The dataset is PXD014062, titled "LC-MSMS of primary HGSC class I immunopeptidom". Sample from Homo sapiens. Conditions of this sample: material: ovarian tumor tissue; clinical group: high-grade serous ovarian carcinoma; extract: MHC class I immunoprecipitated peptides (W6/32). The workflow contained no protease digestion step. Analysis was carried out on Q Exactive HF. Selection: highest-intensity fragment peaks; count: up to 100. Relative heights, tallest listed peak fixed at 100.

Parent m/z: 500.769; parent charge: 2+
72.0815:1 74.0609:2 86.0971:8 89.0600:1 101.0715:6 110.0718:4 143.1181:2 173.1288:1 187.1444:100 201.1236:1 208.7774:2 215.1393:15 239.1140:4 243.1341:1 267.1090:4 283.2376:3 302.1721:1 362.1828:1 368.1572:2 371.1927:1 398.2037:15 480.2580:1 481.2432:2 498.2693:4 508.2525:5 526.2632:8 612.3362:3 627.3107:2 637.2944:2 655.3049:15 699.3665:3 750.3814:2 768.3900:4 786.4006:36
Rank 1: TISSLTHEL
Certainty: 99%
Modified residues: none
Theoretical neutral mass: 999.5237 Da
Explained intensity: 79%
Backbone bonds with an ion: 4 of 8
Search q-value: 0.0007
Protein match: Mucin-16 (MUC16, Q8WXI7)
Position in protein: 2276-2284
Precursor neutral mass: 999.523 Da
Labelled peaks: 74.06 -> a(1) | 86.10 -> L/I immonium | 110.07 -> H immonium | 173.13 -> int. IS-CO | 187.14 -> a(2) | 201.12 -> int. IS | 215.14 -> b(2) | 239.11 -> int. TH | 243.13 -> y(2)-H2O | 267.11 -> int. HE | 302.17 -> b(3) | 368.16 -> int. THE | 371.19 -> b(4)-H2O | 398.20 -> y(3) | 481.24 -> y(4)-H2O | 612.34 -> y(5) | 699.37 -> y(6) | 768.39 -> y(7)-H2O | 786.40 -> y(7)